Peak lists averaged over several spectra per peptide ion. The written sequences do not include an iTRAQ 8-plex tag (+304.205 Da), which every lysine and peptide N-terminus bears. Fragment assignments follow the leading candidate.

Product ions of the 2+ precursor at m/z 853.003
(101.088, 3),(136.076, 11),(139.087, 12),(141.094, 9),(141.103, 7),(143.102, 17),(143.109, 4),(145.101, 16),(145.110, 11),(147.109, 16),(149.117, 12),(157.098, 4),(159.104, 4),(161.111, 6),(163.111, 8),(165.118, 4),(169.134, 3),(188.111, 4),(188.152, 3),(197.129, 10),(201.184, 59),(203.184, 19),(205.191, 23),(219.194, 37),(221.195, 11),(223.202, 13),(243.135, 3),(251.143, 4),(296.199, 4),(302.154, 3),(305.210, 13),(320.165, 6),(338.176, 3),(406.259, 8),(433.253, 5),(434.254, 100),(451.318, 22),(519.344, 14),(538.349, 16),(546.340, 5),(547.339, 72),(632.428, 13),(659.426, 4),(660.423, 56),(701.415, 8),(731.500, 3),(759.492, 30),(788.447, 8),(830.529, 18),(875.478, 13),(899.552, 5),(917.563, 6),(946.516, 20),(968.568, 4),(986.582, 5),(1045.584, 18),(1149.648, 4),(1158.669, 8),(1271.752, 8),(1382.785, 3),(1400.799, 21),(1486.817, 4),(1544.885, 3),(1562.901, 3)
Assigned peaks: 451.32 -> y(1), 538.35 -> y(2), 701.42 -> y(3), 788.45 -> y(4), 875.48 -> y(5), 946.52 -> y(6), 1045.58 -> y(7), 1158.67 -> y(8), 1271.75 -> y(9), 434.25 -> b(1), 547.34 -> b(2), 660.42 -> b(3), 759.49 -> b(4), 830.53 -> b(5), 917.56 -> b(6), 899.55 -> b(6)-H2O, 986.58 -> b(7)-H2O, 1149.65 -> b(8)-H2O, 406.26 -> a(1), 519.34 -> a(2), 632.43 -> a(3), 731.50 -> a(4), 136.08 -> Imm-Y, 305.21 -> whole tag
Putative peptide: ELIVASSYSK
Estimated confidence: high, 99%
Modifications: only the fixed ones
Molecular formula: C63[13C]14H129N17[15N]2O23
Calculated mass: 1703.9919 Da
Intensity explained: 55%
Backbone bonds with an ion: 9 of 9
Protein: Aspartate aminotransferase (aspC, P00509)
Position in protein: 237-246
Species: Escherichia coli
Stretches of unproven order: none

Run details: The sample was taken from Escherichia coli. Fragmentation = HCD.